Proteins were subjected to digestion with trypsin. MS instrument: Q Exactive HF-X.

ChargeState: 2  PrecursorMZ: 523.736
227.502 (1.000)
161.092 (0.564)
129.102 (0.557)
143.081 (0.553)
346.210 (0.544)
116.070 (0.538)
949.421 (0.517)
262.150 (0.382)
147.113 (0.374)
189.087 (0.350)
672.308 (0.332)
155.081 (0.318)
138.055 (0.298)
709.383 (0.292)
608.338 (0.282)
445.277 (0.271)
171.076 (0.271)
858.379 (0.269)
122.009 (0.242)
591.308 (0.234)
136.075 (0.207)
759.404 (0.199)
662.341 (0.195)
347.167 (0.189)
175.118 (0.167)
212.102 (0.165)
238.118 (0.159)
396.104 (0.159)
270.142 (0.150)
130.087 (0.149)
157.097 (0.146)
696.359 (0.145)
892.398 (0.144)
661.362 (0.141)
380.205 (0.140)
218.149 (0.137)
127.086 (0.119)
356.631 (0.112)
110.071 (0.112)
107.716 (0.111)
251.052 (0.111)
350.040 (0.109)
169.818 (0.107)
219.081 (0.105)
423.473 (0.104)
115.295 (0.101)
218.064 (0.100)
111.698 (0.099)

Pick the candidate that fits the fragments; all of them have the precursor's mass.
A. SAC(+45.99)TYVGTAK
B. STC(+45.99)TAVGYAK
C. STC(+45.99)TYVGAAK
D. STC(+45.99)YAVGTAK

C
Matching the b and y ions to the spectrum gives 2 for A, 6 for B, 8 for C and 5 for D.

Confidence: 0.99
Identified fragments: 129.102 y_1-H2O, 130.087 y_1-NH3, 136.075 immonium Y, 147.113 y_1, 161.092 a_2, 171.076 b_2-H2O, 189.087 b_2, 218.149 y_2, 346.210 y_4, 445.277 y_5, 591.308 y_6-NH3, 608.338 y_6, 709.383 y_7, 858.379 y_8